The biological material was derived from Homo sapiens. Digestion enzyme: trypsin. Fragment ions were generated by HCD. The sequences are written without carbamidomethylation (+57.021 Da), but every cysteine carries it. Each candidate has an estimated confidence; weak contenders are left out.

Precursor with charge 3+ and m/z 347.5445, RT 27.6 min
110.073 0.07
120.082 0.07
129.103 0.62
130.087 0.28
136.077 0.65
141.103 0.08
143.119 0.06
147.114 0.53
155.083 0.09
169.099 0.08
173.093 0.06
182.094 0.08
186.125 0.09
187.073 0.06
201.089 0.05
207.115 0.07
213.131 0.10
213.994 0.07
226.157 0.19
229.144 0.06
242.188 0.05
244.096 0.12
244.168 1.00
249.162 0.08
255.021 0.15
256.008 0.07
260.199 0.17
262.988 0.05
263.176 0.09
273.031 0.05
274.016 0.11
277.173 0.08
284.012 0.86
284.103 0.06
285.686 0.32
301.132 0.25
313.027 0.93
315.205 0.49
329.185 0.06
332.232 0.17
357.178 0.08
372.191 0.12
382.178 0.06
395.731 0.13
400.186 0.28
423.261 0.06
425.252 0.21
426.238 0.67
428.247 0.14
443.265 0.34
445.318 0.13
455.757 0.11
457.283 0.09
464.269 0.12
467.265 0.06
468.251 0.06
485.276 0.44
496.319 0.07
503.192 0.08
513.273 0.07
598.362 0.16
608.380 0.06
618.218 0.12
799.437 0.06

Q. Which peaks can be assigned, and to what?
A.
- y1, 147.11
- y2, 244.17
- y3, 315.21
- y4, 443.27
- y8, 799.44
- y9^2, 464.27
- b2, 242.19
- b5, 485.28
- b6, 598.36
- y1-H2O, 129.10
- y1-NH3, 130.09
- y2-H2O, 226.16
- y4-H2O, 425.25
- y4-NH3, 426.24
- y9-NH3^2, 455.76
- b5-H2O, 467.27
- b5-NH3, 468.25
- a5, 457.28
- internal DAG, 244.10
- internal DAGL, 357.18
- internal KDAG, 372.19

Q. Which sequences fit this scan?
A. {"LKDAGLQAPK": 0.99}

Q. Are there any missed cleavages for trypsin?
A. 1, on the C-terminal side of K2.

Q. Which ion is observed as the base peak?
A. m/z 244.168, ion y2, the last 2 residues (PK), charge 1+.

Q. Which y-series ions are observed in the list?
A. y1, y2, y3, y4, y8 and y9.